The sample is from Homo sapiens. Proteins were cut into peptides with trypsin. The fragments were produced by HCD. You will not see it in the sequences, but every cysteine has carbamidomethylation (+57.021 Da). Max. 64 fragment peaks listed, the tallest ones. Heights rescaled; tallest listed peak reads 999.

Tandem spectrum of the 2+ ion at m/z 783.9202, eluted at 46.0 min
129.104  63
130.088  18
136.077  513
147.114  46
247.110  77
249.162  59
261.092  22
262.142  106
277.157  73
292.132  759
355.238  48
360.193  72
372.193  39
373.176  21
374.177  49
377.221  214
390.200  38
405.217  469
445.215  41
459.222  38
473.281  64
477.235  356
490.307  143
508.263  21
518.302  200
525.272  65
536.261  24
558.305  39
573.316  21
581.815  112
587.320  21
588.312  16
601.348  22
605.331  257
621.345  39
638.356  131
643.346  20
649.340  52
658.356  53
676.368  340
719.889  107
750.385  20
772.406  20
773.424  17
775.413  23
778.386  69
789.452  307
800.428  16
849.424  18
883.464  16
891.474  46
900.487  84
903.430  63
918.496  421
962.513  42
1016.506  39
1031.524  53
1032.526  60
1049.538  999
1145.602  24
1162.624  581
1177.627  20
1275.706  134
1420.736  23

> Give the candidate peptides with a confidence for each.
GAYLLMELAKSQDK
Certainty: 0.99
Competing matches: -

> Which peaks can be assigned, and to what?
y(1)-18 129.104
y(1)-17 130.088
imm Y 136.077
y(1) 147.114
int. YL-28 249.162
int. ME 261.092
y(2) 262.142
int. YL 277.157
b(3) 292.132
y(3)-18 372.193
y(3)-17 373.176
int. LME 374.177
a(4) 377.221
y(3) 390.200
b(4) 405.217
int. MELA 445.215
y(4)-18 459.222
y(4) 477.235
a(5) 490.307
b(5) 518.302
y(9)^2+ 525.272
y(10)^2+ 581.815
y(5)-18 587.320
y(5) 605.331
a(6) 621.345
y(11)^2+ 638.356
b(6) 649.340
y(6)-18 658.356
y(6) 676.368
y(12)^2+ 719.889
parent-17^2+ 775.413
b(7) 778.386
y(7) 789.452
b(8) 891.474
y(8)-18 900.487
y(8) 918.496
b(9) 962.513
y(9)-18 1031.524
y(9)-18 iso1 1032.526
y(9) 1049.538
y(10)-17 1145.602
y(10) 1162.624
y(11) 1275.706
b(13) 1420.736

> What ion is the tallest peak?
The annotation at m/z 1049.538 is y(9), which stands for the last 9 residues (MELAKSQDK), charge 1+.

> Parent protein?
Monoglyceride lipase (MGLL, Q99685), residues 246 to 259.